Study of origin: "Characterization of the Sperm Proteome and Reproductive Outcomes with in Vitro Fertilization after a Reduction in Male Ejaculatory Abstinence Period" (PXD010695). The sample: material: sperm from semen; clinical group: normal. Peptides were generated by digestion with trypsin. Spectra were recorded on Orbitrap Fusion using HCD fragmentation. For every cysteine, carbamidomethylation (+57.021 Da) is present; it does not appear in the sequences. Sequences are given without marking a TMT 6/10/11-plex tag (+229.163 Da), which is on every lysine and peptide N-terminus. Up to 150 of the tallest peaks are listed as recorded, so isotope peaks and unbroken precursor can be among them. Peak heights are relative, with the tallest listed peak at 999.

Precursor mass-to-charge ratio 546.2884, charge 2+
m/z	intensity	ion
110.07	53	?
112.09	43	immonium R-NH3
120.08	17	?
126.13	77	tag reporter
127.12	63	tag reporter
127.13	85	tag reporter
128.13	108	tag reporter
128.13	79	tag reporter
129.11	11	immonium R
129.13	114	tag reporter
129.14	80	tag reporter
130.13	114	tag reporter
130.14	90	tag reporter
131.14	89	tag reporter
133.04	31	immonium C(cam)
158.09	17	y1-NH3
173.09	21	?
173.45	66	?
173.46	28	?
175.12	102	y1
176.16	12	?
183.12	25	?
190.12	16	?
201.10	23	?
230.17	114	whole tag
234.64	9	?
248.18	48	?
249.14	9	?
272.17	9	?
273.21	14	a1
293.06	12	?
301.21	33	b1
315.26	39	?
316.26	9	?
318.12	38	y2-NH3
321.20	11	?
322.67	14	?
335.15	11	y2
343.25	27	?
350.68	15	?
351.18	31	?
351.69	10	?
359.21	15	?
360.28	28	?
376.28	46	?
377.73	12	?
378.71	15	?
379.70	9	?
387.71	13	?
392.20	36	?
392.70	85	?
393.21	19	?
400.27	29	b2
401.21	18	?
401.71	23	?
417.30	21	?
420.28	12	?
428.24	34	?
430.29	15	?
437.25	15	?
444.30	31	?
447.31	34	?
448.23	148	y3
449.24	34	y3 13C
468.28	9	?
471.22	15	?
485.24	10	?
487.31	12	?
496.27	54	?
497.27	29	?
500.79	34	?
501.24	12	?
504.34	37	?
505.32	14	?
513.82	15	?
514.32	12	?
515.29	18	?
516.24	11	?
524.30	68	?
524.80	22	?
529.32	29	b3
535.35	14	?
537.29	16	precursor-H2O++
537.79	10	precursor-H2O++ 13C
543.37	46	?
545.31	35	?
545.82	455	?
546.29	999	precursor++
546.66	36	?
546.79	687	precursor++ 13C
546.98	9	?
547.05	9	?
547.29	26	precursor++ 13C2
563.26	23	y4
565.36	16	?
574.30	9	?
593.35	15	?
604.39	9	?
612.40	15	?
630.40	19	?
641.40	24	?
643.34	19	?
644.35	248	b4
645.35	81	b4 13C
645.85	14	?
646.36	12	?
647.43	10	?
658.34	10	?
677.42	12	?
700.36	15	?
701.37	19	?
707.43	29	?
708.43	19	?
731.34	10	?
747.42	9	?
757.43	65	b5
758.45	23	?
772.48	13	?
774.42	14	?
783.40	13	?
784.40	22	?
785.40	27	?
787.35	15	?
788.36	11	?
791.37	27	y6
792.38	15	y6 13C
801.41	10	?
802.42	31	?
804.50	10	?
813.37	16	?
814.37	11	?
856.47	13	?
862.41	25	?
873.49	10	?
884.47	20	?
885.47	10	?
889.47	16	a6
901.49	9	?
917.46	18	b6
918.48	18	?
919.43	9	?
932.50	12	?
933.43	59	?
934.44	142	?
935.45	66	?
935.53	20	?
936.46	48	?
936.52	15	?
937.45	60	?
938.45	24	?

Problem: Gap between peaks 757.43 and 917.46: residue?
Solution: They sit 160.03 apart, and that matches cysteine (C) with carbamidomethylation (residue mass 160.03).

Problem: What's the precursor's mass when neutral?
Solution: 1090.562 Da = 2 × (m/z − 1.00728).

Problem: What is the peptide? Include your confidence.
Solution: AVEDLCR
Match probability: 99%

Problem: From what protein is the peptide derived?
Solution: E3 ubiquitin-protein ligase MYCBP2 (MYCBP2, O75592), residues 3819 to 3825.

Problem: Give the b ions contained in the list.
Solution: b1, b2, b3, b4, b5 and b6.

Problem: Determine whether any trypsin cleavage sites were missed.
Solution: Missed cleavages: none.